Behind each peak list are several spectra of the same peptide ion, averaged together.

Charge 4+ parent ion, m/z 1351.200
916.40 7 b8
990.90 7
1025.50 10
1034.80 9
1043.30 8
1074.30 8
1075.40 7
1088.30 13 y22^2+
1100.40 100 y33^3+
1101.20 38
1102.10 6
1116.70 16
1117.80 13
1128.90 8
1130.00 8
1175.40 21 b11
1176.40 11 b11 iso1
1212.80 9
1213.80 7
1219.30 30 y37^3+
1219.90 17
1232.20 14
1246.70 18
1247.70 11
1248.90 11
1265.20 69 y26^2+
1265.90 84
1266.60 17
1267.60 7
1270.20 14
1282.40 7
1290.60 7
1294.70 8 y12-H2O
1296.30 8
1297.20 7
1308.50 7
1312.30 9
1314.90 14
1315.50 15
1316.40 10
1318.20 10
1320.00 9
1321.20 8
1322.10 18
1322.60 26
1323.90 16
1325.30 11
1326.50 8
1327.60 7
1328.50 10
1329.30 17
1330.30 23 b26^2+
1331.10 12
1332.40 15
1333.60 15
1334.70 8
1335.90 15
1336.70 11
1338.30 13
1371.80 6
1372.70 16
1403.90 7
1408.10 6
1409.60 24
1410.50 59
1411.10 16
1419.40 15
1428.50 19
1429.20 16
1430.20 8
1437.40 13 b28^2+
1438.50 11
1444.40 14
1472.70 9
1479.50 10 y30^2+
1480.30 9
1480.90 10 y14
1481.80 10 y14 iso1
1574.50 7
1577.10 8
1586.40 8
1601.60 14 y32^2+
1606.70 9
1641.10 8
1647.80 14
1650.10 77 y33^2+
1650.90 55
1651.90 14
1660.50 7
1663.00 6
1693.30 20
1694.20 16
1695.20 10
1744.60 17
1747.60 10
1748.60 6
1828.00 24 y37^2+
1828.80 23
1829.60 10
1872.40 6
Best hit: VLEDKTDDASTPATDTSPATSPPFTLTLPTVGPAASPASLPAPSSNPLLESLKK [0.90]
Mods: none; Calculated mass: 5400.7716 Da; Intensity explained: 28%; Cleavages seen: 10 of 53; From protein: Nuclear envelope pore membrane protein POM 121 (Pom121, P52591); Residues whose order the peaks leave open: V1-D8, A9-T11, P12-S17, P18-S21, P23-F24, T25-L26, T27-L28, P29-G32, P33-L40, P41-K54

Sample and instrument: The sample analysed here came from Rattus norvegicus. Method used for fragmentation: CID. Fragments were measured at unit resolution, so match them within 0.5 m/z.